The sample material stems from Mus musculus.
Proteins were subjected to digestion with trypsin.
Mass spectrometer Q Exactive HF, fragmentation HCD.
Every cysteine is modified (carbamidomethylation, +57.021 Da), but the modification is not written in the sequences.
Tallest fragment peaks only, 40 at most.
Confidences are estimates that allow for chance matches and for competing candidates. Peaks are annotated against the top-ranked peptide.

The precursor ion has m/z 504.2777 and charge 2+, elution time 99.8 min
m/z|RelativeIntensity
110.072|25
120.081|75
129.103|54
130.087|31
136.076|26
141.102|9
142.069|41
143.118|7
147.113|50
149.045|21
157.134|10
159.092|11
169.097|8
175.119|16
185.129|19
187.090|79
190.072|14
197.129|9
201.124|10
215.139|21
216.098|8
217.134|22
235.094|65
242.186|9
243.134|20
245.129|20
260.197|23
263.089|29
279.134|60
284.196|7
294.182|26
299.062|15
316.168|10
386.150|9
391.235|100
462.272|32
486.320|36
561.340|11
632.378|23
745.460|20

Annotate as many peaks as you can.
147.113 (y_1 +K), 294.182 (y_2 +F), 391.235 (y_3 +P), 462.272 (y_4 +A), 561.340 (y_5 +V), 632.378 (y_6 +A), 745.460 (y_7 +I), 263.089 (b_2 +MM), 129.103 (y_1-H2O), 130.087 (y_1-NH3), 235.094 (a_2), 141.102 (internal-AP-CO), 157.134 (internal-IA-CO), 169.097 (internal-AP), 185.129 (internal-IA), 217.134 (internal-PF-CO), 245.129 (internal-PF), 284.196 (internal-IAV), 316.168 (internal-MIA), 120.081 (Imm-F)

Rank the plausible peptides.
MMIAVAPFK (99%)

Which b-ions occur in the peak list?
b2.

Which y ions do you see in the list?
y1, y2, y3, y4, y5, y6 and y7.

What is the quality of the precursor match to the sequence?
The theoretical m/z is 504.2745, which gives an error of +6.4 ppm.